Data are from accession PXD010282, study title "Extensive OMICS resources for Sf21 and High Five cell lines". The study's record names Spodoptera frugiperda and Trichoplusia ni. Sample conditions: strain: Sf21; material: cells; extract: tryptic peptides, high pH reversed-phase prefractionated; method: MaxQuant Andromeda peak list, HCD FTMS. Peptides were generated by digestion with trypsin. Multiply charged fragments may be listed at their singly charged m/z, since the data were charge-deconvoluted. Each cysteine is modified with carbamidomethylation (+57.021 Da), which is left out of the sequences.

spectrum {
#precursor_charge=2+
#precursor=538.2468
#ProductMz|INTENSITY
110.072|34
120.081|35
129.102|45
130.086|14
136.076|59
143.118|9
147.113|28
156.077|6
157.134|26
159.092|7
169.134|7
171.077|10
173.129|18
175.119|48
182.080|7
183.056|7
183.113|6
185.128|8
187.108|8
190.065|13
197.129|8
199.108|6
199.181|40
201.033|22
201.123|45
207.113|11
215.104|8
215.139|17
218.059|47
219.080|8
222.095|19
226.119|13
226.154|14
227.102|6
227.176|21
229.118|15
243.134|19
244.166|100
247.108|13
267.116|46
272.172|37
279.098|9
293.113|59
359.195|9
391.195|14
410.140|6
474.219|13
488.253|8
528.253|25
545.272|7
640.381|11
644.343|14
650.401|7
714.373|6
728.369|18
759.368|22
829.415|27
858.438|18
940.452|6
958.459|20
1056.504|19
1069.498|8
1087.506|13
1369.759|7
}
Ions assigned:
y1	147.113
y2	244.166
y3	359.195
y4	545.272
y5	644.343
y6	759.368
y7	858.438
b2	218.059
y1-H2O	129.102
y1-NH3	130.086
y2-H2O	226.154
a2	190.065
imm. W	159.092
Best hit: GCVDVWDPK
Chance of being right: 0.99
Modifications: only the fixed ones
Chemical formula: C47H70N12O15S
Error: -1.3 ppm
Residues whose order the peaks leave open: G1-C2